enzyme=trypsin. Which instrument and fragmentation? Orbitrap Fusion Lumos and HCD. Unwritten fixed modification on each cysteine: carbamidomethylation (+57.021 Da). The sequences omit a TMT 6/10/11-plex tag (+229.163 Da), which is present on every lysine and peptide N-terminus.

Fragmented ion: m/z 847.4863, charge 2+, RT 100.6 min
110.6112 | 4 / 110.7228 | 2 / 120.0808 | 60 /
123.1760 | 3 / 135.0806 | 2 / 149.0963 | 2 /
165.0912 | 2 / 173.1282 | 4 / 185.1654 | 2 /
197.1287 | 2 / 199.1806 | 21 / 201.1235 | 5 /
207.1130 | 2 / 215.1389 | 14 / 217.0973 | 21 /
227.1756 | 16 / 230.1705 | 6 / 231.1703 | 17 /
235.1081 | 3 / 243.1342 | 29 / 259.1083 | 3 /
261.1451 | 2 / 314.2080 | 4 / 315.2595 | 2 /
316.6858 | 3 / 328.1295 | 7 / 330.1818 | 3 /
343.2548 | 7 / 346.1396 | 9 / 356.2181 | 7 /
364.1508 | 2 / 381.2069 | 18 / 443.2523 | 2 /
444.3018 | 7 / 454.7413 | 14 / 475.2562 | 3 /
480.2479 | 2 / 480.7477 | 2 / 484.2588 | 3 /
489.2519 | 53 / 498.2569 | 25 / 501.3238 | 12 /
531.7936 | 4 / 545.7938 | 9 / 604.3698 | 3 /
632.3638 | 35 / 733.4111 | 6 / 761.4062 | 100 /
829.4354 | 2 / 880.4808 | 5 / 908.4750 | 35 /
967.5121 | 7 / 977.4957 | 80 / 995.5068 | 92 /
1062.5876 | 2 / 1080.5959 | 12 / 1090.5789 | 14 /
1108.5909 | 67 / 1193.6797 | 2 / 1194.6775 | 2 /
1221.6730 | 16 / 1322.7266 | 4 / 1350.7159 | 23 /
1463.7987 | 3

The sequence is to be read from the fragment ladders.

The uncharged mass of the precursor at m/z 847.4863 (2+) is 1692.958 Da.

b ions: N-terminus first, starting mass one proton (1.007):
b1 343.2548: +342.2475 = L/I with the terminal +229.16
b2 444.3018: +101.0470 = T
b3 501.3238: +57.0220 = G
b4 632.3638: +131.0400 = M
b5 761.4062: +129.0424 = E
b6 908.4750: +147.0688 = F
b7 995.5068: +87.0318 = S
b8 1108.5909: +113.0841 = L/I
b9 1221.6730: +113.0821 = L/I
b10 1350.7159: +129.0429 = E
b11 1463.7987: +113.0828 = L/I
End of the b ladder to MH+ - H2O: 212.16 = possibly L/I + V

Result: LTGMEFSLLEL<212.16>, incomplete where a mass is shown. Mass does not tell L from I, so L stands for either.

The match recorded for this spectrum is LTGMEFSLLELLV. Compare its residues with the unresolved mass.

212.16 = LV (calculated 212.152)
The peptide's calculated mass is 1692.957 Da.

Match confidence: 0.99
Assigned peaks: 231.1703 y2 +LV | 343.2548 b1 +L | 444.3018 b2 +T | 501.3238 b3 +G | 632.3638 b4 +M | 761.4062 b5 +E | 908.4750 b6 +F | 995.5068 b7 +S | 1108.5909 b8 +L | 1221.6730 b9 +L | 1350.7159 b10 +E | 1463.7987 b11 +L | 977.4957 b7-18 | 1090.5789 b8-18 | 315.2595 a1 | 604.3698 a4 | 733.4111 a5 | 880.4808 a6 | 967.5121 a7 | 1080.5959 a8 | 1193.6797 a9 | 1322.7266 a10 | 173.1282 int SL-28 | 199.1806 int LL-28 | 201.1235 int SL | 207.1130 int FS-28 | 215.1389 int LE-28 | 217.0973 int FS-18 | 227.1756 int LL | 235.1081 int FS | 243.1342 int LE | 314.2080 int SLL | 346.1396 int EFS-18 | 356.2181 int LLE | 364.1508 int EFS | 443.2523 int SLLE | 120.0808 imm(F) | 230.1705 tag ion | 1194.6775 a9 isotope